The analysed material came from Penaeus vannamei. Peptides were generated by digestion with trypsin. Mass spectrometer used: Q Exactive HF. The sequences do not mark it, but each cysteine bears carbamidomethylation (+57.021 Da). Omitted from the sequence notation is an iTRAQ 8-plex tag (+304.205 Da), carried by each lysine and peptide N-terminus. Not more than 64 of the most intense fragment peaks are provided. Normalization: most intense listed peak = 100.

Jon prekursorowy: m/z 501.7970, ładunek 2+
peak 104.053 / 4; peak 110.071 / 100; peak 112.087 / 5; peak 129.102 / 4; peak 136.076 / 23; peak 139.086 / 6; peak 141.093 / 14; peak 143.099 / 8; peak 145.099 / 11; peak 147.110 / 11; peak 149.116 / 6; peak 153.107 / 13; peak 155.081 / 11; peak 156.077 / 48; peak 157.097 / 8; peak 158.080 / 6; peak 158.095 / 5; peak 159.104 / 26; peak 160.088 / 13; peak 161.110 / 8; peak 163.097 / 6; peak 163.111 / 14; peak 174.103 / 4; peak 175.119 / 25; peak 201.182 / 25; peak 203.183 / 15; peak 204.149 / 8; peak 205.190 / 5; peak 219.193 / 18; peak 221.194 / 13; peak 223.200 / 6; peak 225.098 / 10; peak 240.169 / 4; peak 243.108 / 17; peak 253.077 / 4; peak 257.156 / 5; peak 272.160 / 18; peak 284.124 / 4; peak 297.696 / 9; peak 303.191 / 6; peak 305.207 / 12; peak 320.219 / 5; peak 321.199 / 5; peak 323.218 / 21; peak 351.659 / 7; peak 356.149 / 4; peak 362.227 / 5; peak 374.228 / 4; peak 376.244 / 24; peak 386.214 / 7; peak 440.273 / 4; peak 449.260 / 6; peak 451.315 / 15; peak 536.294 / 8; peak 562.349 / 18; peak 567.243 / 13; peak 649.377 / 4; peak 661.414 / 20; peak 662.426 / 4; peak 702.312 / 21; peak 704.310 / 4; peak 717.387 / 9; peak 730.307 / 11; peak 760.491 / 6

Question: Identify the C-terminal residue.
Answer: Histidine, written H.

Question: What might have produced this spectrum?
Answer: GSLVVSH (secure, 98%)

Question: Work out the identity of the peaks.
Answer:
110.07 immonium H
156.08 y1
225.10 y2-H2O
243.11 y2
362.23 b1
449.26 b2
562.35 b3
661.41 b4
760.49 b5

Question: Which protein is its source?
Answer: 3-hydroxyisobutyrate dehydrogenase (C7M84_024919, A0A3R7PT78), residues 343 to 349.

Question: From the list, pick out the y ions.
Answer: y1 and y2.

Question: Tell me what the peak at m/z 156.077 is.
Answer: Ion y1 is the peak at m/z 156.077: the last residue (H), charge 1+.

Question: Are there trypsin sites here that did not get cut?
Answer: No missed cleavages.